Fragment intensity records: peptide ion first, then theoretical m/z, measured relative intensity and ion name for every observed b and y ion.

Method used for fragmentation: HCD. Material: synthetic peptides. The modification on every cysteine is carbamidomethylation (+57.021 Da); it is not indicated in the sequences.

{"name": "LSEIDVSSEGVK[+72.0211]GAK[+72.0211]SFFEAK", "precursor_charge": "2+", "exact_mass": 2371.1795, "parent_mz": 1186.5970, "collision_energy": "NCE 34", "data": [[147.113,200,"y1"],[201.123,217,"b2"],[218.150,320,"y2"],[330.166,615,"b3"],[347.193,181,"y3"],[443.250,139,"b4"],[494.261,334,"y4"],[558.277,225,"b5"],[641.329,293,"y5"],[657.345,103,"b6"],[728.361,643,"y6"],[928.477,332,"y7"],[999.515,216,"y8"],[1056.536,1000,"y9"],[1256.652,688,"y10"],[1355.721,69,"y11"],[1412.742,525,"y12"],[1541.785,191,"y13"],[1628.817,268,"y14"],[1715.849,470,"y15"]]}

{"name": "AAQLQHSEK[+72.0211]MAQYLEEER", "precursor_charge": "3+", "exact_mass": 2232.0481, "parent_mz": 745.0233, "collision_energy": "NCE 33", "data": [[136.074,169,"imm(Y)"],[143.081,127,"b2"],[175.119,221,"y1"],[271.140,198,"b3"],[304.162,310,"y2"],[384.224,54,"b4"],[433.204,209,"y3"],[433.212,209,"b8++"],[512.283,37,"b5"],[533.270,399,"b9++"],[562.247,442,"y4"],[598.790,52,"b10++"],[634.309,53,"b11++"],[649.342,83,"b6"],[675.331,781,"y5"],[736.374,76,"b7"],[838.394,1000,"y6"],[861.394,31,"y13++"],[865.416,286,"b8"],[966.453,557,"y7"],[1037.490,649,"y8"],[1065.532,546,"b9"],[1168.530,221,"y9"],[1196.573,163,"b10"],[1267.610,171,"b11"],[1368.646,26,"y10"],[1395.669,102,"b12"],[1584.721,36,"y12"],[1721.780,22,"y13"]]}

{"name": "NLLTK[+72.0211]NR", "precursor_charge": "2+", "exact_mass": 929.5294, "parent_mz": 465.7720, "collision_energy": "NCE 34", "data": [[175.119,154,"y1"],[228.134,189,"b2"],[289.162,54,"y2"],[295.666,15,"y4++"],[341.218,81,"b3"],[352.208,11,"y5++"],[489.278,160,"y3"],[590.326,714,"y4"],[703.410,1000,"y5"],[816.494,39,"y6"]]}

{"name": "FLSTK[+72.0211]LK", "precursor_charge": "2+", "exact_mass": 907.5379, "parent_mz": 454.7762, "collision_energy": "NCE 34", "data": [[147.113,119,"y1"],[260.197,157,"y2"],[261.160,104,"b2"],[460.313,210,"y3"],[561.361,109,"y4"],[648.393,1000,"y5"],[761.477,213,"y6"]]}

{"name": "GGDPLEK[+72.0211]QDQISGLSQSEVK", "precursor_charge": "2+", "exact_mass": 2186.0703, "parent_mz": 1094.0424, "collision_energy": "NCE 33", "data": [[147.113,158,"y1"],[230.077,49,"b3"],[246.181,166,"y2"],[327.130,276,"b4"],[375.224,56,"y3"],[440.214,313,"b5"],[462.256,315,"y4"],[569.257,352,"b6"],[590.314,120,"y5"],[677.346,600,"y6"],[769.373,379,"b7"],[790.430,133,"y7"],[847.452,354,"y8"],[897.431,126,"b8"],[934.484,1000,"y9"],[979.507,71,"y17++"],[1047.568,327,"y10"],[1140.517,38,"b10"],[1175.627,229,"y11"],[1253.601,31,"b11"],[1290.654,426,"y12"],[1418.712,291,"y13"],[1618.828,299,"y14"],[1747.871,85,"y15"]]}

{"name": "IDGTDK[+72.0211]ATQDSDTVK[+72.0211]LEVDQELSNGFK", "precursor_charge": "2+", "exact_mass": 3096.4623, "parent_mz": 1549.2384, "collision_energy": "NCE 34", "data": [[552.278,926,"y5"],[665.362,869,"y6"],[1037.490,1000,"y9"],[1265.601,769,"y11"]]}

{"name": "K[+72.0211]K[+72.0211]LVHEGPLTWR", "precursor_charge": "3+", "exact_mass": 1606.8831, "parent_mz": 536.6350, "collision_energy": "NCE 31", "data": [[175.119,1000,"y1"],[201.123,160,"b2++"],[336.695,28,"y5++"],[365.206,18,"y6++"],[375.729,367,"b5++"],[401.239,150,"b2"],[440.250,92,"b6++"],[462.246,177,"y3"],[468.761,196,"b7++"],[498.257,510,"y8++"],[514.324,136,"b3"],[517.287,39,"b8++"],[547.791,41,"y9++"],[575.330,126,"y4"],[613.392,121,"b4"],[672.383,239,"y5"],[704.391,153,"y11++"],[729.404,347,"y6"],[750.451,148,"b5"],[858.447,342,"y7"],[936.515,96,"b7"],[995.506,53,"y8"]]}